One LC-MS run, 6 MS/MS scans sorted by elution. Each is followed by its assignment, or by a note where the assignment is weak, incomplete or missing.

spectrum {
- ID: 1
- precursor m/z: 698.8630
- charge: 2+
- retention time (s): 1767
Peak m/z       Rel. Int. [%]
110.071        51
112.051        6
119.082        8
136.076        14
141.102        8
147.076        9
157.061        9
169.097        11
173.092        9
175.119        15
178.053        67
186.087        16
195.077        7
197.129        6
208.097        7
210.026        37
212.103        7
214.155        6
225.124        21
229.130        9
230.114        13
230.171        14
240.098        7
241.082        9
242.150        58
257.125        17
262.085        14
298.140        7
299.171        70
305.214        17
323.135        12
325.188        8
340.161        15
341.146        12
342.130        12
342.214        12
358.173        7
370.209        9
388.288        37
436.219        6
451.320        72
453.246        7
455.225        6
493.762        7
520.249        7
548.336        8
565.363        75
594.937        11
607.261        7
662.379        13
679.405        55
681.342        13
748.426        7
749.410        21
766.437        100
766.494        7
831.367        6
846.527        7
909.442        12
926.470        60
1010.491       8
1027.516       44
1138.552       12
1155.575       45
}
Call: LQGATC[+57.0215]SNNK[+304.2071]
Confidence: 99%
Elemental formula: C50[13C]7H98N16[15N]2O20S
Bonds covered: 8 of 9
Order not shown by the fragments: L1-Q2
Matched peaks: 173.092 is int AT; 186.087 is int QG; 212.103 is int GAT-H2O; 214.155 is a2+; 225.124 is b2-NH3+; 230.114 is int GAT; 242.150 is b2+; 257.125 is int QGA; 262.085 is int TC[+57.0215]; 299.171 is b3+; 305.214 is intact tag; 342.214 is a4+; 358.173 is int QGAT; 370.209 is b4+; 451.320 is y1+; 453.246 is b5-H2O+; 455.225 is y5-NH3++; 548.336 is y2-NH3+; 565.363 is y2+; 662.379 is y3-NH3+; 679.405 is y3+; 748.426 is y4-H2O+; 749.410 is y4-NH3+; 766.437 is y4+; 909.442 is y5-NH3+; 926.470 is y5+; 1010.491 is y6-NH3+; 1027.516 is y6+; 1138.552 is y8-NH3+; 1155.575 is y8+

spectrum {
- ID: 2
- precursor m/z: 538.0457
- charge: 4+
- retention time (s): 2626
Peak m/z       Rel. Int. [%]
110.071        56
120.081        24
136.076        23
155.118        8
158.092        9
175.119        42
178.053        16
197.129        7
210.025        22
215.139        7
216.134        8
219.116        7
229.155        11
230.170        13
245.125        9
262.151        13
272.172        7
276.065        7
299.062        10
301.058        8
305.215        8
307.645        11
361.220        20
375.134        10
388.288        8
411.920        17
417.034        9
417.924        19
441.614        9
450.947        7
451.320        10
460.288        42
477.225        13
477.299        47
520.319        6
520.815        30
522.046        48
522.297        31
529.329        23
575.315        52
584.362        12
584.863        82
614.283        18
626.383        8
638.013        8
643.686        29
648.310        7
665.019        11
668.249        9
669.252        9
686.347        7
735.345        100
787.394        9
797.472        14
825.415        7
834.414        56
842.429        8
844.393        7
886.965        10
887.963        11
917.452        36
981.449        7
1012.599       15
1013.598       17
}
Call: [+304.2071]-KTDSK[+304.2071]M[+15.9949]VC[+57.0215]DVVSR
Confidence: 70%
Other candidates: K[+304.2071]TDSK[+304.2071]M[+15.9949]VC[+57.0215]DVVSR (25%)
Matched peaks for the leading candidate: 158.092 is y1-NH3+; 175.119 is y1+; 245.125 is y2-NH3+; 262.151 is y2+; 305.215 is intact tag; 361.220 is y3+; 375.134 is int VC[+57.0215]D; 460.288 is y4+; 522.046 is precursor-CH4SO++++; 522.297 is precursor-CH4SO++++ isotope; 575.315 is y5+; 584.863 is b5++; 735.345 is y6+; 834.414 is y7+; 917.452 is y8-CH4SO+; 981.449 is y8+

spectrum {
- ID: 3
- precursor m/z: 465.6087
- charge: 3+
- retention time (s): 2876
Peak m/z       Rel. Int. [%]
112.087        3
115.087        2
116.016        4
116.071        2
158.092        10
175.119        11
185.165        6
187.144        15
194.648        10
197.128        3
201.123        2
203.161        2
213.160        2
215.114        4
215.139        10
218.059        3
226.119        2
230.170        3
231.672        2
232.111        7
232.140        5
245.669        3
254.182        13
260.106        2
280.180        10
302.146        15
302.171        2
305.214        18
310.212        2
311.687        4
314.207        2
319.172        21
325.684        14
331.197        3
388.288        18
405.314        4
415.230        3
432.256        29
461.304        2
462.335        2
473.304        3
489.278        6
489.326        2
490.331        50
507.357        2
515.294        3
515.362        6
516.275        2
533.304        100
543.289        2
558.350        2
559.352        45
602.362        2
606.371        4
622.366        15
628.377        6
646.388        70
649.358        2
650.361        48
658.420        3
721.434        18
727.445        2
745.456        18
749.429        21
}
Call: K[+304.2071]GC[+57.0215]VITISGR
Confidence: 90%
Other candidates: [+304.2071]-KGC[+57.0215]VITISGR (5%)
Elemental formula: C53[13C]7H108N16[15N]2O17S
Bonds covered: 8 of 9
Order not shown by the fragments: K1-G2
Matched peaks for the leading candidate: 112.087 is imm(R-NH3); 158.092 is y1-NH3+; 175.119 is y1+; 185.165 is int VI-CO; 187.144 is int IT-CO; 197.128 is int IT-H2O; 201.123 is int IS; 213.160 is int VI; 215.114 is y2-NH3+; 215.139 is int IT; 218.059 is int GC[+57.0215]; 232.111 is int C[+57.0215]V-CO; 232.140 is y2+; 245.669 is b2++; 260.106 is int C[+57.0215]V; 302.146 is y3-NH3+; 302.171 is int TIS; 305.214 is intact tag; 314.207 is int VIT; 319.172 is y3+; 325.684 is b3++; 405.314 is a1+; 415.230 is y4-NH3+; 432.256 is y4+; 462.335 is a2+; 473.304 is b2-NH3+; 490.331 is b2+; 515.294 is y5-H2O+; 516.275 is y5-NH3+; 533.304 is y5+; 622.366 is a3+; 628.377 is y6-H2O+; 646.388 is y6+; 650.361 is b3+; 721.434 is a4+; 727.445 is y7-H2O+; 745.456 is y7+; 749.429 is b4+

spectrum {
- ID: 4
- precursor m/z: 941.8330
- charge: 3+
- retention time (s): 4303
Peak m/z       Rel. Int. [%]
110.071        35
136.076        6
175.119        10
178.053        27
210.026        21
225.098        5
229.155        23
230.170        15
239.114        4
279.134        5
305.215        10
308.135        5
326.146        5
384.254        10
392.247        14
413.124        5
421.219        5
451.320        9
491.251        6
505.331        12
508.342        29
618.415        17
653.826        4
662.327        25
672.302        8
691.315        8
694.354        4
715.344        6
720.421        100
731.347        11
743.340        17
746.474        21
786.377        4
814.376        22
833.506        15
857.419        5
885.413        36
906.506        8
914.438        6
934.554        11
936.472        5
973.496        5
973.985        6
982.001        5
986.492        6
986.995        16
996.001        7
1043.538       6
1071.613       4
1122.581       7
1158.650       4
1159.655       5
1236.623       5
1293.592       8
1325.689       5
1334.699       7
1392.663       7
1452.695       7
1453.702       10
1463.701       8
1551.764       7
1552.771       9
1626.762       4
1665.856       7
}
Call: [+304.2071]-SILQC[+57.0215]SENSEVISHTIPN[+0.9840]GK[+304.2071] via the M+1 peak
Confidence: 90%
Elemental formula: C108[13C]14H202N28[15N]4O41S
Bonds covered: 16 of 19
Order not shown by the fragments: S6-E7, S9-E10, P17-N18
Matched peaks: 110.071 is imm(H); 225.098 is int SH; 239.114 is int HT; 305.215 is intact tag; 308.135 is int SHT-H2O; 326.146 is int SHT; 392.247 is b1+; 451.320 is y1+; 505.331 is b2+; 508.342 is y2+; 618.415 is b3+; 720.421 is y4+; 746.474 is b4+; 833.506 is y5+; 906.506 is b5+; 934.554 is y6+; 986.492 is b15-H2O++; 986.995 is b15-H2O++ isotope; 1071.613 is y7+; 1122.581 is b7+; 1158.650 is y8+; 1159.655 is y8+ isotope; 1236.623 is b8+; 1452.695 is b10+; 1453.702 is b10+ isotope; 1551.764 is b11+; 1552.771 is b11+ isotope

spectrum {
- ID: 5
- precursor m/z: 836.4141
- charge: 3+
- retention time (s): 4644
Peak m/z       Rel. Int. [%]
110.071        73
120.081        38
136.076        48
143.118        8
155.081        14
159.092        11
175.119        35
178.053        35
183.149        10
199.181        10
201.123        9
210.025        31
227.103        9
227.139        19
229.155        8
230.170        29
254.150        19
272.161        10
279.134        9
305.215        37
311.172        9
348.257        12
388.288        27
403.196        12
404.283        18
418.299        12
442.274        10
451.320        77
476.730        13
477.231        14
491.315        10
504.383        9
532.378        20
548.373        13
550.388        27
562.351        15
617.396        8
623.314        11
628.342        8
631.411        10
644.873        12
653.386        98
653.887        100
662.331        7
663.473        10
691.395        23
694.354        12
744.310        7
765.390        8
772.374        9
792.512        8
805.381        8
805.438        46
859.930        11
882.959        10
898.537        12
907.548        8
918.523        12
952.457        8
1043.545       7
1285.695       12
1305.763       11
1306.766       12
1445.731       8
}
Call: [+304.2071]-HM[+15.9949]SEFMEC[+57.0215]NLDELVK[+304.2071] via the M+1 peak
Confidence: 85%
Other candidates: [+304.2071]-HM[+15.9949]SEFMEC[+57.0215]N[+0.9840]LDELVK[+304.2071] (15%)
Elemental formula: C95[13C]14H174N22[15N]4O34S3
Bonds covered: 8 of 14
Order not shown by the fragments: M2-E4, M6-L10
Matched peaks for the leading candidate: 110.071 is imm(H); 120.081 is imm(F); 305.215 is intact tag; 403.196 is b4++; 442.274 is b1+; 451.320 is y1+; 476.730 is b5++; 477.231 is b5++ isotope; 532.378 is y2-H2O+; 550.388 is y2+; 663.473 is y3+; 792.512 is y4+; 805.381 is b4+; 907.548 is y5+; 952.457 is b5+

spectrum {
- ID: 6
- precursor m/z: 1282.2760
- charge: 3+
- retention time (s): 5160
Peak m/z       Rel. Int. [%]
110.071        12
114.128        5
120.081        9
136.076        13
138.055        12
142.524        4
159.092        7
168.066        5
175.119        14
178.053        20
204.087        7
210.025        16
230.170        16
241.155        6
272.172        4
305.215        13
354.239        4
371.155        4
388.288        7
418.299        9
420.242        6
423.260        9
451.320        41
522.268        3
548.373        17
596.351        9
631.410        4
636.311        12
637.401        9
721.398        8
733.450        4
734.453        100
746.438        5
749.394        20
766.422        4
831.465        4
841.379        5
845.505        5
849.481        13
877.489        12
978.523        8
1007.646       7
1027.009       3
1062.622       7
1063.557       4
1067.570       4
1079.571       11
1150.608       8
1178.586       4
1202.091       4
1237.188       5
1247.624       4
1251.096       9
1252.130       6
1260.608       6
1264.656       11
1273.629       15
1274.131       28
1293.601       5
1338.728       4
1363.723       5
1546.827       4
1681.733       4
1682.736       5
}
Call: GC[+57.0215]NIK[+304.2071]GEDDSWDFGTGAGFYVNATEDPWK[+304.2071]
Confidence: 99%
Elemental formula: C159[13C]14H248N38[15N]4O55S
Bonds covered: 14 of 28
Order not shown by the fragments: G1-K5, G6-E7, S10-D12, F13-Y20
Matched peaks: 120.081 is imm(F); 136.076 is imm(Y); 159.092 is imm(W); 305.215 is intact tag; 451.320 is y1+; 637.401 is y2+; 734.453 is y3+; 831.465 is y4-H2O+; 841.379 is b12++; 849.481 is y4+; 877.489 is b5+; 978.523 is y5+; 1063.557 is b7+; 1079.571 is y6+; 1150.608 is y7+; 1178.586 is b8+; 1247.624 is y8-NH3+; 1264.656 is y8+; 1293.601 is b9+; 1363.723 is y9+; 1681.733 is b12+; 1682.736 is b12+ isotope

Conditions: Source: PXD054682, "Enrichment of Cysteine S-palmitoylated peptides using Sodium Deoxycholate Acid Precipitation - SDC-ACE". Species in the dataset: Acyrthosiphon pisum and Mus musculus. The study introduces SDC-ACE, an enrichment method for S-palmitoylated peptides based on their co-precipitation with sodium deoxycholate under acidic conditions. It is applied to mouse brain, to six mouse tissues compared by TMTpro labelling, and to brains of diabetic db/db mice versus wild type. Recorded for this sample: material: tissue membrane protein fraction (pooled TMT mix of six tissues); tmt channels: kidney, heart, brain, liver, brown adipose tissue, white adipose tissue (2 replicates each), tissue mixture; extract: SDC-ACE enriched de-palmitoylated peptides; method: TMTpro labelling, high pH RP fractionation, Orbitrap Exploris 480, HCD; fraction: high pH fraction 05. Proteolysis: trypsin. Peptide fragmentation: HCD.